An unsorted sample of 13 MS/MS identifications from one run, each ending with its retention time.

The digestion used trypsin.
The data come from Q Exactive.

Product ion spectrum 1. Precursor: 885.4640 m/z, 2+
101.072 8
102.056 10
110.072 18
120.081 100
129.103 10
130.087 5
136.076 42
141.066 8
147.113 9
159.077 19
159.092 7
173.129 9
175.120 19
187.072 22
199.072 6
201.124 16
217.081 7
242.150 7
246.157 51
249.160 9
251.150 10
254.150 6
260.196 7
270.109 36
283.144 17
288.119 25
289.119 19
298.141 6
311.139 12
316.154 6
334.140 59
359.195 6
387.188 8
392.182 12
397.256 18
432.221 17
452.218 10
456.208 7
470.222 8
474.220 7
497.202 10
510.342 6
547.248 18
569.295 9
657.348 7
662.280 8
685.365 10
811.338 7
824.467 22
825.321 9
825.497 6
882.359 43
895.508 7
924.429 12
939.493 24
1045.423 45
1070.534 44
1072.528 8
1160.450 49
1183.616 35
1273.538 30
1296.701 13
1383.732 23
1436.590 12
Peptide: ASEVSLLMDGEQLHLK - firm
Explained peaks:
101.072  imm(Q)
102.056  imm(E)
110.072  imm(H)
129.103  y1-H2O
130.087  y1-NH3
141.066  b2-H2O
147.113  y1
159.077  b2
260.196  y2
270.109  b3-H2O
288.119  b3
359.195  a4
387.188  b4
397.256  y3
456.208  b5-H2O
474.220  b5
510.342  y4
569.295  b6-H2O
824.467  y7
939.493  y8
1070.534  y9
1183.616  y10
1296.701  y11
1383.732  y12
Probable co-eluting peptide: DAFYLDYGYDDADAR (2+, m/z 885.37): y1 175.120, b2 187.072, y2 246.157, b3 334.140, y4 432.221, b4 497.202, y5 547.248, y8 882.359, y9 1045.423, y10 1160.450, y11 1273.538, y12 1436.590
Recorded at 41.8 min

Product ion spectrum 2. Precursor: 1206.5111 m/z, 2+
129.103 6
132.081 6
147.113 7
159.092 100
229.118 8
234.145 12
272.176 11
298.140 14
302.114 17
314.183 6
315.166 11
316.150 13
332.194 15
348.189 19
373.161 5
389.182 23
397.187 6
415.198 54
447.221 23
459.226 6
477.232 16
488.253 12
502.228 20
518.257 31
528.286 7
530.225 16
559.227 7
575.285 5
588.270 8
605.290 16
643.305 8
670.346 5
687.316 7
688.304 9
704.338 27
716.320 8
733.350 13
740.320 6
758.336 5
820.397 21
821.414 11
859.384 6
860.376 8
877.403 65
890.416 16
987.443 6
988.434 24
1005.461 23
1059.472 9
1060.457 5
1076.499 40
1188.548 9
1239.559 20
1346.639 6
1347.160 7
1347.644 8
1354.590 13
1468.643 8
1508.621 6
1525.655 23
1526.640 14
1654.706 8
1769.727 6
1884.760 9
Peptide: IDWLDDEGNDYAQGSQQENSK - good
Explained peaks:
129.103  y1-H2O
147.113  y1
159.092  imm(W)
229.118  b2
234.145  y2
302.114  internal DW
348.189  y3
397.187  b3-H2O
415.198  b3
477.232  y4
528.286  b4
530.225  internal DWLD
605.290  y5
643.305  b5
716.320  y6-NH3
733.350  y6
740.320  b6-H2O
758.336  b6
860.376  y8-NH3
877.403  y8
987.443  y9-H2O
988.434  y9-NH3
1005.461  y9
1059.472  y10-NH3
1076.499  y10
1239.559  y11
1354.590  y12
1468.643  y13
1508.621  y14-NH3
1525.655  y14
1654.706  y15
1769.727  y16
1884.760  y17
Recorded at 36.2 min

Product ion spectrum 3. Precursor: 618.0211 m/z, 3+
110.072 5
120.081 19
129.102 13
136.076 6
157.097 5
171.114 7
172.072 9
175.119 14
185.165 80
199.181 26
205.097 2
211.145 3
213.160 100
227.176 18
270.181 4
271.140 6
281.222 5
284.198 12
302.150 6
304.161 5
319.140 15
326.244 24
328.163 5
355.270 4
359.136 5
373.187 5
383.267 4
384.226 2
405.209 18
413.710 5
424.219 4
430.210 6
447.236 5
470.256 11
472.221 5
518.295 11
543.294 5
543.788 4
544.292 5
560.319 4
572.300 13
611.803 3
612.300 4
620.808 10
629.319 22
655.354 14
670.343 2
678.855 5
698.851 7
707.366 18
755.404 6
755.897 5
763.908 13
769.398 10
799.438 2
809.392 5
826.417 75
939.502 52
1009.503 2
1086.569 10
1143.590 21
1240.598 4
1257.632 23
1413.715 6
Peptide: VLILGVNGFIGNHLTER - firm
Explained peaks:
110.072  imm(H)
120.081  imm(F)
129.102  internal GV-CO
157.097  internal GV
171.114  internal LG
172.072  internal NG
175.119  y1
185.165  a2
199.181  internal LI-CO
205.097  internal GF
213.160  b2
227.176  internal LI
270.181  internal LGV
271.140  internal GVN
284.198  internal ILG
304.161  y2
319.140  internal NGF
326.244  b3
328.163  internal GVNG
383.267  internal ILGV
384.226  internal LGVN
405.209  y3
413.710  y7++
470.256  y8++
518.295  y4
543.788  y9++
572.300  y10++
620.808  y11-NH3++
629.319  y11++
655.354  y5
670.343  y12-NH3++
678.855  y12++
698.851  y13-NH3++
707.366  y13++
763.908  y14++
769.398  y6
809.392  y7-NH3
826.417  y7
939.502  y8
1086.569  y9
1143.590  y10
1240.598  y11-NH3
1257.632  y11
1413.715  y13
Recorded at 45.8 min

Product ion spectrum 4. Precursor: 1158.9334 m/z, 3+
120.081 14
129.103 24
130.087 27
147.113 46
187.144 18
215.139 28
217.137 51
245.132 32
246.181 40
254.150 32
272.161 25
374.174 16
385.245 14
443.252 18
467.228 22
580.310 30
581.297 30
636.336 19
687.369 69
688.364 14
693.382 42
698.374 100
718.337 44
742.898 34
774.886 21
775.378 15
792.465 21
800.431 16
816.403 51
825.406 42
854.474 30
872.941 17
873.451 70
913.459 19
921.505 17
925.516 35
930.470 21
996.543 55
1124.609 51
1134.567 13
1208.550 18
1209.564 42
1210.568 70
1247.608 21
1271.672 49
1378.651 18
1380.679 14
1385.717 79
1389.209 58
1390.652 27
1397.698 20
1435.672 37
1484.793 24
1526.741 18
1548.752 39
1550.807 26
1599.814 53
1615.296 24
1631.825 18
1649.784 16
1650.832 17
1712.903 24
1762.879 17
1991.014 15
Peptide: MLEETIRPYNMGITLLDVNFQAARPPEEVK - firm
Explained peaks:
120.081  imm(F)
129.103  y1-H2O
130.087  y1-NH3
147.113  y1
187.144  internal TI-CO
215.139  internal TI
217.137  a2
245.132  b2
246.181  y2
254.150  internal GIT-H2O
272.161  internal GIT
374.174  b3
385.245  internal GITL
443.252  internal TLLD
636.336  y11++
698.374  y6
718.337  b12++
742.898  y13++
774.886  b13++
816.403  b14-H2O++
825.406  b14++
854.474  y7
872.941  b15-H2O++
873.451  b7
925.516  y8
996.543  y9
1124.609  y10
1247.608  b10
1271.672  y11
1378.651  b11
1380.679  b24-NH3++
1385.717  y12
1389.209  b24++
1435.672  b12
1484.793  y13
1548.752  b13
1599.814  y14
1615.296  b28++
1649.784  b14
1712.903  y15
1762.879  b15
1991.014  b17
Recorded at 52.6 min

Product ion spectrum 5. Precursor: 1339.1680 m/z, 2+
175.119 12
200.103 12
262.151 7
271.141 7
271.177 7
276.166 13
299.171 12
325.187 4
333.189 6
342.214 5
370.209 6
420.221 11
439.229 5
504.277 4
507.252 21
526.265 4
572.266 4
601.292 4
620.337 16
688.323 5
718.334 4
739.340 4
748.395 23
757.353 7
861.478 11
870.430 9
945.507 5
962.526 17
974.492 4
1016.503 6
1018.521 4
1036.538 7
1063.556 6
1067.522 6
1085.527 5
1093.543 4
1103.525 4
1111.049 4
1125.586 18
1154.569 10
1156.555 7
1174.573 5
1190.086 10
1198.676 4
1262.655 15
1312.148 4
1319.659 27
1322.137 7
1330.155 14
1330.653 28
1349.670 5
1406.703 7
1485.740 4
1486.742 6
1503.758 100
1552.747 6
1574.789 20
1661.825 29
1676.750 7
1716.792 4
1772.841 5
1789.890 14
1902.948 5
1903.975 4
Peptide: AGAVASSGSSLQSAPGSHYTLQLSSASR - firm
Explained peaks:
175.119  y1
200.103  b3
262.151  y2
271.177  a4
299.171  b4
333.189  y3
342.214  a5
370.209  b5
420.221  y4
439.229  b6-H2O
507.252  y5
526.265  b7-H2O
601.292  b8
620.337  y6
688.323  b9
748.395  y7
757.353  b10-H2O
861.478  y8
870.430  b11-H2O
945.507  y9-NH3
962.526  y9
1016.503  b12
1067.522  y21++
1085.527  b13-H2O
1103.525  b13
1111.049  y22++
1125.586  y10
1154.569  y23++
1156.555  b14-H2O
1174.573  b14
1190.086  y24++
1262.655  y11
1330.155  precursor-H2O++
1330.653  precursor-NH3++
1349.670  y12
1406.703  y13
1485.740  y14-H2O
1486.742  y14-NH3
1503.758  y14
1552.747  b18
1574.789  y15
1661.825  y16
1772.841  y17-NH3
1789.890  y17
1902.948  y18
Recorded at 30.0 min

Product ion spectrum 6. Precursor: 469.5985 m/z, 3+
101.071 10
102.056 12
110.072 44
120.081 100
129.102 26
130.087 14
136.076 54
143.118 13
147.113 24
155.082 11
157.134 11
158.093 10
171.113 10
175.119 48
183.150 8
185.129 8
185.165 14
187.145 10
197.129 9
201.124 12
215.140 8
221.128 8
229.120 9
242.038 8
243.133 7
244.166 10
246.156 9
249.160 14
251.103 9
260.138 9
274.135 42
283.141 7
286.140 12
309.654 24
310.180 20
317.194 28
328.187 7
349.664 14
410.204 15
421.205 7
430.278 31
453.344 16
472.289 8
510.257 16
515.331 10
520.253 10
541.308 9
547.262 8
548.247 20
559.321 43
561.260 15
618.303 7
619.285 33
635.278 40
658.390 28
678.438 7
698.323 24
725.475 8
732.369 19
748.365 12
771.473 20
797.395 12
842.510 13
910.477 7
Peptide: QALDHALVELAAR - firm
Explained peaks:
101.071  a1
102.056  imm(E)
110.072  imm(H)
157.134  internal AL-CO
158.093  y1-NH3
175.119  y1
185.129  internal AL
201.124  internal LD-CO
215.140  internal EL-CO
229.120  internal LD
243.133  internal EL
246.156  y2
274.135  b5-H2O++
283.141  b5++
309.654  b6-H2O++
317.194  y3
410.204  b4-H2O
430.278  y4
541.308  y5-H2O
547.262  b5-H2O
548.247  b5-NH3
559.321  y5
618.303  b6-H2O
619.285  b6-NH3
658.390  y6
732.369  b7-NH3
771.473  y7
842.510  y8
Probable co-eluting peptide: LGLDVLVHGEAER (3+, m/z 469.93): b2 171.113, y5 561.260, y6 698.323, y7 797.395, y8 910.477
Recorded at 36.2 min

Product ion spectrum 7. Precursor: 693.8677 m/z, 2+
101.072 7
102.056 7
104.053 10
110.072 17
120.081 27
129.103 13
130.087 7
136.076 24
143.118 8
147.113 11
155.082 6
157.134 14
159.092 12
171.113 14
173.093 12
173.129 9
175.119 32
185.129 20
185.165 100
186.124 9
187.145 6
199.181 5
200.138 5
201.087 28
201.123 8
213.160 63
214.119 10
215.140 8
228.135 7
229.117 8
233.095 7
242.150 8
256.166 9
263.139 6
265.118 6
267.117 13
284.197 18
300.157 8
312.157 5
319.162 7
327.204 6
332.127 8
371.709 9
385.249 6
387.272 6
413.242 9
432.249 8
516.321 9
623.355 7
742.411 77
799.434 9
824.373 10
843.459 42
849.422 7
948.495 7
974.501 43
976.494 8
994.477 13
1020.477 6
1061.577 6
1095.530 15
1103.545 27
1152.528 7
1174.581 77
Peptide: LVAEMTPEELVR - firm
Explained peaks:
102.056  imm(E)
104.053  imm(M)
143.118  internal VA-CO
171.113  internal VA
173.093  internal AE-CO
175.119  y1
185.165  a2
201.087  internal AE
213.160  b2
233.095  internal MT
284.197  b3
300.157  internal VAE
332.127  internal AEM
371.709  y6++
385.249  a4
387.272  y3
413.242  b4
742.411  y6
843.459  y7
974.501  y8
1103.545  y9
1174.581  y10
Recorded at 37.8 min

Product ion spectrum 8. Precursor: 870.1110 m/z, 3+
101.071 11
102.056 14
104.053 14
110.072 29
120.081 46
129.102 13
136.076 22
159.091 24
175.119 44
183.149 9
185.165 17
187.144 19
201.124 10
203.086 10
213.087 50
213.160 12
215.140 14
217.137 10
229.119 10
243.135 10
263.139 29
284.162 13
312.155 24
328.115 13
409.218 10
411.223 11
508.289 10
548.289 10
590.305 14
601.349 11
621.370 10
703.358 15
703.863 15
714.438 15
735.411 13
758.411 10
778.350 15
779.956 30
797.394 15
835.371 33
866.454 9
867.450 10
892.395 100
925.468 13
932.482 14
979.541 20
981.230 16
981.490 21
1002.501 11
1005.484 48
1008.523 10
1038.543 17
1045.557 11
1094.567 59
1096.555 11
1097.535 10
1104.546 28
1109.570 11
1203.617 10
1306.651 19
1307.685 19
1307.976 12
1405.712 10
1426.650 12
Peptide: SLAHVINMLDPDVVVLGGGMSNVDR - firm
Explained peaks:
104.053  imm(M)
110.072  imm(H)
175.119  y1
185.165  internal VI-CO
201.124  b2
213.087  internal DP
213.160  internal VI
229.119  internal LD
312.155  internal PDV
328.115  internal DPD
409.218  b4
411.223  internal PDVV
508.289  b5
621.370  b6
703.358  b13++
703.863  b13++ 13C
735.411  b7
778.350  y7
835.371  y8
866.454  b8
867.450  b8 13C
892.395  y9
979.541  b9
1005.484  y10
1094.567  b10
1104.546  y11
1203.617  y12
1306.651  b12
1405.712  b13
Recorded at 53.9 min

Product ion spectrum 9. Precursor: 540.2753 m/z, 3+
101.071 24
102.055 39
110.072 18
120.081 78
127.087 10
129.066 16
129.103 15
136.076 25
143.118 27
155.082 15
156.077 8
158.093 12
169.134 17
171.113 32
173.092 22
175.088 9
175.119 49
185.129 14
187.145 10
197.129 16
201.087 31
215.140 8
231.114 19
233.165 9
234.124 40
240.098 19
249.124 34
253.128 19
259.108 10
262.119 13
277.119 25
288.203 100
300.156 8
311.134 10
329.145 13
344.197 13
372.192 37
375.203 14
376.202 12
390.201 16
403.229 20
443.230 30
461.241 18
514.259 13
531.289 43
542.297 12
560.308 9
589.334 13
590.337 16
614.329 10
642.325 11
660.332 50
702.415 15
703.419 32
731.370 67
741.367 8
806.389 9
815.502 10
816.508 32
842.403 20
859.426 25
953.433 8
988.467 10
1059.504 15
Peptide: EFIAVAEQAEQDLR - firm
Explained peaks:
101.071  imm(Q)
102.055  a1
120.081  imm(F)
143.118  internal AV-CO
158.093  y1-NH3
171.113  internal AV
173.092  internal AE-CO
175.119  y1
185.129  internal IA
201.087  internal AE
249.124  a2
259.108  b2-H2O
277.119  b2
288.203  y2
300.156  internal VAE
311.134  internal AEQ-H2O
329.145  internal AEQ
372.192  b3-H2O
390.201  b3
403.229  y3
443.230  b4-H2O
461.241  b4
514.259  y4-NH3
531.289  y4
542.297  b5-H2O
560.308  b5
642.325  y5-H2O
660.332  y5
731.370  y6
842.403  y7-NH3
859.426  y7
988.467  y8
1059.504  y9
Probable co-eluting peptide: NFLLTEALR (2+, m/z 538.81): b2 262.119, b3 375.203, b5 589.334, y6 702.415, y7 815.502
Recorded at 43.6 min

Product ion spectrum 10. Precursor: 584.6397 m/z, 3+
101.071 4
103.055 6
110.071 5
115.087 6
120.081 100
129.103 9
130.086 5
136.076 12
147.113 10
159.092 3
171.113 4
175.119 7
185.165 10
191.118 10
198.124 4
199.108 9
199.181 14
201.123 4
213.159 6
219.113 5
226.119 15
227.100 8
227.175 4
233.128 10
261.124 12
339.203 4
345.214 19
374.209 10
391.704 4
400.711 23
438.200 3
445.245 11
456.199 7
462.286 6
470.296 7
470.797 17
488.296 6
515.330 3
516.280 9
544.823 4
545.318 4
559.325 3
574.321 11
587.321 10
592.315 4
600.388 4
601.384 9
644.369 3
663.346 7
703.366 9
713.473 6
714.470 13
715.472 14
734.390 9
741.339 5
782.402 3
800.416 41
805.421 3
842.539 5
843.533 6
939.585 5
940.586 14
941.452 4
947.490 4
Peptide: FAPYLAAAFPETQPTK - firm
Explained peaks:
101.071  imm(Q)
120.081  imm(F)
129.103  y1-H2O
130.086  y1-NH3
136.076  imm(Y)
147.113  y1
171.113  internal PT-CO
191.118  a2
198.124  internal QP-CO
199.108  internal PT
219.113  b2
226.119  internal QP
233.128  internal PY-CO
261.124  internal PY
345.214  y3
374.209  internal PYL
391.704  y7-H2O++
400.711  y7++
445.245  internal APYL
516.280  internal PYLAA
574.321  y5
587.321  internal PYLAAA
592.315  b5
663.346  b6
703.366  y6
734.390  b7
782.402  y7-H2O
800.416  y7
805.421  b8
947.490  y8
Recorded at 43.7 min

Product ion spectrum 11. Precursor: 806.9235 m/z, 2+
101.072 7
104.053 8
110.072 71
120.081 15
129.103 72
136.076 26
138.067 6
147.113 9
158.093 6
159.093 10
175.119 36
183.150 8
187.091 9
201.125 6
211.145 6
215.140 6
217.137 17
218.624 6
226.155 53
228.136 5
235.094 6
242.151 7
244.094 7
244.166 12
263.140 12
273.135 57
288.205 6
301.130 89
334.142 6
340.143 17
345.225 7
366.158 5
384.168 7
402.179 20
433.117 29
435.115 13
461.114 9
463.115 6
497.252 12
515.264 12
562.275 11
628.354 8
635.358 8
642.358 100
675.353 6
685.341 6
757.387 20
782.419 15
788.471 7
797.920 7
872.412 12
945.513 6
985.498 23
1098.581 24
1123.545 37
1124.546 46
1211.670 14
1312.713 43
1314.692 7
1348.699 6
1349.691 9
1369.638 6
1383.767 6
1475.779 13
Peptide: HYTIIIDDPAEVAR - firm
Explained peaks:
110.072  imm(H)
136.076  imm(Y)
158.093  y1-NH3
175.119  y1
215.140  internal TI
273.135  a2
301.130  b2
345.225  y3
384.168  b3-H2O
402.179  b3
497.252  b4-H2O
515.264  b4
642.358  y6
757.387  y7
797.920  precursor-H2O++
872.412  y8
985.498  y9
1098.581  y10
1211.670  y11
1312.713  y12
1475.779  y13
Recorded at 33.5 min

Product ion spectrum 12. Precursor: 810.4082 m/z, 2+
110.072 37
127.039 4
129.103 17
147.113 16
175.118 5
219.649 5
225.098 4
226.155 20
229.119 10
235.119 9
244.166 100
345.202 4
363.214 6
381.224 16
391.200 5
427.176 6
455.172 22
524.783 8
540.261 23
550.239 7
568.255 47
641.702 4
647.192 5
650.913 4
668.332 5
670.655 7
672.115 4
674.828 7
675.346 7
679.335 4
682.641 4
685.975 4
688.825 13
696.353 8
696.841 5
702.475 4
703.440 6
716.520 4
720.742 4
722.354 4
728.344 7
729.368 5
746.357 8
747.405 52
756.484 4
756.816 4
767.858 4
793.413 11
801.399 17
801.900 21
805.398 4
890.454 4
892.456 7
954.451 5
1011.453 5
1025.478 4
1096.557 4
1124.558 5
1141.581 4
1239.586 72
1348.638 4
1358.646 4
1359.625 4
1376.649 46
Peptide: VEVEDRPEAVDHPK - firm
Explained peaks:
110.072  imm(H)
129.103  y1-H2O
147.113  y1
226.155  y2-H2O
229.119  b2
235.119  internal HP
244.166  y2
363.214  y3-H2O
381.224  y3
524.783  y9++
688.825  b12++
696.353  y12++
801.399  precursor-H2O++
801.900  precursor-NH3++
892.456  y8
954.451  b8
1025.478  b9
1096.557  a10
1124.558  b10
1239.586  b11
1358.646  b12-H2O
1359.625  b12-NH3
1376.649  b12
Recorded at 17.6 min

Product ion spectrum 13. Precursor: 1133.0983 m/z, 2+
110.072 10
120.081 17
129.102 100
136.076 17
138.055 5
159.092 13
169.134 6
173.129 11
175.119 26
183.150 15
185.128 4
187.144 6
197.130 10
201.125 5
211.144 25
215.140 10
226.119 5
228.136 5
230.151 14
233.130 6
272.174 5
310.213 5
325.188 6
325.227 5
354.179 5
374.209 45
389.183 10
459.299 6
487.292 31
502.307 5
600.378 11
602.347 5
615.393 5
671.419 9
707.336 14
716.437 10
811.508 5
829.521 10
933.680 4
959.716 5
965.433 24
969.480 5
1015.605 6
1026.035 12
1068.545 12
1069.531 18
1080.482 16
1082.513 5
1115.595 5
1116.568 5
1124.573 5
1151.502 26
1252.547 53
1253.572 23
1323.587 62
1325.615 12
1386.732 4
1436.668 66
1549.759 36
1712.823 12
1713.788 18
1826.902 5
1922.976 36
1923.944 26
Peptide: LTKPLYILATADEETTMAGAR - firm
Explained peaks:
136.076  imm(Y)
175.119  y1
183.150  internal PL-CO
185.128  internal LA
187.144  a2
197.130  b2-H2O
211.144  internal PL
215.140  b2
230.151  internal TK
325.227  b3-H2O
374.209  y4
487.292  internal PLYI
502.307  internal KPLY
600.378  internal PLYIL
671.419  internal PLYILA
716.437  b6
811.508  b7-H2O
829.521  b7
965.433  y9
1026.035  y19++
1080.482  y10
1124.573  precursor-NH3++
1151.502  y11
1252.547  y12
1323.587  y13
1436.668  y14
1549.759  y15
1712.823  y16
1922.976  y18
Recorded at 43.2 min